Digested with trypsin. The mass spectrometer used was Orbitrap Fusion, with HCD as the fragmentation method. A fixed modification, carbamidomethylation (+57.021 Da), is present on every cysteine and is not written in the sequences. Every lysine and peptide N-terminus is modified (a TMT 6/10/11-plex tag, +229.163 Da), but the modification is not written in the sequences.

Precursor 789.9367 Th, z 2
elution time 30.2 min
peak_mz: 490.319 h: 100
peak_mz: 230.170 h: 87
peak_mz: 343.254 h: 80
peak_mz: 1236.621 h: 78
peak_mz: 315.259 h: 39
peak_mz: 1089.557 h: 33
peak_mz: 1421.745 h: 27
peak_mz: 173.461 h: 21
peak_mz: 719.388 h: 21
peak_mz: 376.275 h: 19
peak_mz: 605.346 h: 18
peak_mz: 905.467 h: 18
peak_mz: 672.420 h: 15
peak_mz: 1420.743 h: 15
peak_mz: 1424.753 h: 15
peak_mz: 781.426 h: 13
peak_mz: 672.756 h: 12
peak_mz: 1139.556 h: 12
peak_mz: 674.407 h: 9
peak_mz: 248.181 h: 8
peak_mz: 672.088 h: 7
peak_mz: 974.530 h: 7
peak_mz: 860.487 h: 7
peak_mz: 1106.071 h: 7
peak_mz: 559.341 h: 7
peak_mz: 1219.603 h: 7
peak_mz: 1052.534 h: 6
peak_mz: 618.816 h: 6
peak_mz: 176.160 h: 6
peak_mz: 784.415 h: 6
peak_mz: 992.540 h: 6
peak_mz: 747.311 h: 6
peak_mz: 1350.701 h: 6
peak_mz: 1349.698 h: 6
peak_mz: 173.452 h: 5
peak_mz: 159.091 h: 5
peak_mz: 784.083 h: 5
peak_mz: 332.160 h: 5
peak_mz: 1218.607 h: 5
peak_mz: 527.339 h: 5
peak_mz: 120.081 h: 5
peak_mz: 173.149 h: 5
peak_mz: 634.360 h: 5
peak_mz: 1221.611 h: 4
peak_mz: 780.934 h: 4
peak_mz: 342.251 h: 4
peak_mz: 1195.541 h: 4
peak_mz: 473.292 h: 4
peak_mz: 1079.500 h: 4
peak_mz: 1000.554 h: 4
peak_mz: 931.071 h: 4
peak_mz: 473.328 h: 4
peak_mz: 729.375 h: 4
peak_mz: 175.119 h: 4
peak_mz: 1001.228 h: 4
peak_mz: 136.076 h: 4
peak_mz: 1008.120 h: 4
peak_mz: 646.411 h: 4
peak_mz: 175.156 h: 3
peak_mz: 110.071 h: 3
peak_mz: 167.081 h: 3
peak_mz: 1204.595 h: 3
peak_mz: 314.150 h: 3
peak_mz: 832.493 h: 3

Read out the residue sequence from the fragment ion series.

The precursor, m/z 789.9367 with charge state 2+, has neutral mass 1577.859 Da.

Beginning at water plus a proton (19.018), read the y ions from the C-terminus:
y1 376.275: +357.257 = K(+229.16)
y2 490.319: +114.044 = N
y3 605.346: +115.027 = tentatively D
y4 719.388: +114.042 = N
y5 905.467: +186.079 = W
y6 1052.534: +147.067 = F
y8 1236.621: +184.087 = possibly P + S (order not shown)
Going from the last y ion to the whole peptide (MH+): 342.25 = L/I with the terminal +229.16

The b-ion series, read from the N-terminus, with a start of 1.007 (one proton):
b1 343.254: +342.247 = L/I with the terminal +229.16
b3 527.339: +184.085 = possibly P + S (order not shown)
b4 674.407: +147.068 = F
b5 860.487: +186.080 = W
b6 974.530: +114.043 = N
b7 1089.557: +115.027 = tentatively D
Subtracting water and the last b ion from MH+: 471.30 = possibly K(+229.16) + N (order not shown)

Putting the steps together: L[gap 184.085]FWN[gap 115.027]NK. This is not a full sequence. L = Leu or Ile.

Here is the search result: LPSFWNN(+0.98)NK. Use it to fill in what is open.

184.085 Da is PS, whose residues add up to 184.085.
115.027 Da is N(+0.98), whose residues add up to 115.027.
Total: 1577.861 Da calculated, 1577.859 Da from the precursor.

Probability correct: 0.99
Fragment matches: 376.275 -> y1 | 490.319 -> y2 | 605.346 -> y3 | 719.388 -> y4 | 905.467 -> y5 | 1052.534 -> y6 | 1236.621 -> y8 | 618.816 -> y8^2 | 343.254 -> b1 | 527.339 -> b3 | 674.407 -> b4 | 860.487 -> b5 | 974.530 -> b6 | 1089.557 -> b7 | 473.292 -> y2-NH3 | 1218.607 -> y8-H2O | 1219.603 -> y8-NH3 | 315.259 -> a1 | 646.411 -> a4 | 832.493 -> a5 | 780.934 -> parent-H2O^2 | 781.426 -> parent-NH3^2 | 314.150 -> int PSF-H2O | 332.160 -> int PSF | 747.311 -> int PSFWNN(+0.98) | 120.081 -> Imm-F | 159.091 -> Imm-W | 230.170 -> tag ion